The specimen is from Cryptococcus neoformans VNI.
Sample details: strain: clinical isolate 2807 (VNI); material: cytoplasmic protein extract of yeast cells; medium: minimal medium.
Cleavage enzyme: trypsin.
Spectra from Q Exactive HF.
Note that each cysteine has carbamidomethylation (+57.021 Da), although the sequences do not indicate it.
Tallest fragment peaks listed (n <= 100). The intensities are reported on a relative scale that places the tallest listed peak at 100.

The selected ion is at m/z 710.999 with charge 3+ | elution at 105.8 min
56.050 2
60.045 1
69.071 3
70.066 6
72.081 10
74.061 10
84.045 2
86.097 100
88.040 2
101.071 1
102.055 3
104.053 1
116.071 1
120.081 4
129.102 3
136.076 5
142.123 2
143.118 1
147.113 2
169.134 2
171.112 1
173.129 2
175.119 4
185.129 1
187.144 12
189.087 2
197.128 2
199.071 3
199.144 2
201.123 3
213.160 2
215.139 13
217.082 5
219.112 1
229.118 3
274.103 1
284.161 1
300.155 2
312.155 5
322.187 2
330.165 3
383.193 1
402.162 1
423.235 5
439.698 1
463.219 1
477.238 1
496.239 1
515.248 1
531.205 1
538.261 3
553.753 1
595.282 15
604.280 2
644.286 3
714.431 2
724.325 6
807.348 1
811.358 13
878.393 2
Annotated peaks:
175.119 y1
322.187 y2
423.235 y3
538.261 y4
595.282 y5
724.325 y6
811.358 y7
215.139 b2
330.165 b3
515.248 b6
644.286 b7
807.348 b8
878.393 b9
197.128 b2-18
312.155 b3-18
187.144 a2
173.129 int. IS-28
185.129 int. AL
189.087 int. TD-28
199.071 int. TD-18
201.123 int. IS
217.082 int. TD
229.118 int. LD
274.103 int. TDG
300.155 int. ALD
463.219 int. YALD
60.045 imm S
74.061 imm T
84.045 imm E-18
86.097 imm L/I
88.040 imm D
102.055 imm E
120.081 imm F
136.076 imm Y
Ranking:
  ITDGGAEYALDTISEGDTFR	confident
Molecular formula: C91H139N23O36; Theoretical neutral mass: 2129.9753 Da; Observed mass: 2129.975 Da; Residues whose order the peaks leave open: I1-T2, G4-A6, L10-I13